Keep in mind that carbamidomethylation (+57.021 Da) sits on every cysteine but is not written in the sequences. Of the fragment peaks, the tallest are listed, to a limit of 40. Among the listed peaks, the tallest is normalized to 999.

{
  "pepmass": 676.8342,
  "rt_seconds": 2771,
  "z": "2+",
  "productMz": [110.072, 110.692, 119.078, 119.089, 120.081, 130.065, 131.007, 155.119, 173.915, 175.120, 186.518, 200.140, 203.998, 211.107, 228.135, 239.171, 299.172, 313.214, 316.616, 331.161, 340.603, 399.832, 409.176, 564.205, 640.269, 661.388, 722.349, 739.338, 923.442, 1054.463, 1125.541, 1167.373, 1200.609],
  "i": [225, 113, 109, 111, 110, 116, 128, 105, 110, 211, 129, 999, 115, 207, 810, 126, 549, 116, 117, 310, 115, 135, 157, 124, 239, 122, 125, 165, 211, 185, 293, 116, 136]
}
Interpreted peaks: H immonium at 110.072 | a2 at 200.140 | b2-NH3 at 211.107 | b2 at 228.135 | b3 at 299.172 | y4 at 331.161 | y7 at 640.269 | y8 at 739.338 | y12 at 1125.541
Candidate peptides:
#1 NLAMALVGDHPGAS (confidence 0.90)
Formula: C57H93N17O19S
Calculated mass: 1351.6554 Da
Precursor mass error: -1.2 ppm
Intensity explained: 55%
Backbone bonds with an ion: 5 of 13
Residues the ladder does not order: N1-L2, M4-L6, G8-H10, P11-S14

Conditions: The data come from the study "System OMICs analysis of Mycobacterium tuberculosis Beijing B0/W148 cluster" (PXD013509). The sample originates from Mycobacterium tuberculosis. Recorded for this sample: material: cells; medium: Middlebrook 7H9 with OADC; extract: whole-cell lysate, in-gel trypsin digest. Protease used: trypsin. Note that the instrument was Q Exactive.